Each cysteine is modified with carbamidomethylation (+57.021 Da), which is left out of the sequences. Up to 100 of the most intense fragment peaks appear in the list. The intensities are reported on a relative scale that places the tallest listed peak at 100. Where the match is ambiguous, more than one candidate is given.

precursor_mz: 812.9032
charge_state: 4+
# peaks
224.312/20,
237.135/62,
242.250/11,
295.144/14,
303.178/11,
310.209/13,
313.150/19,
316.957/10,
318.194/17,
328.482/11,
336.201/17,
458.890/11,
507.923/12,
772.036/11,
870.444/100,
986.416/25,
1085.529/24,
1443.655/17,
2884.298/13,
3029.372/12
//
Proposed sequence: TSSHSERPTSSTGQPSQPVIVSGAPQQNAQGK, probability 60%
Neutral mass: 3247.584 Da
Peak identities: 870.444 = y8, 1085.529 = y11 +SGA, 1443.655 = b14, 313.150 = QPS internal

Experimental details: The biological source of the sample is Verticillium dahliae JR2. The sample: strain: JR2; material: mycelium; medium: potato dextrose medium; time: 5 days growth; extract: GFP-Trap pull-down eluate. Enzyme: trypsin. These spectra were measured on Q Exactive HF. These are deconvoluted peaks, so an ion of higher charge, the precursor included, can appear at its 1+ m/z.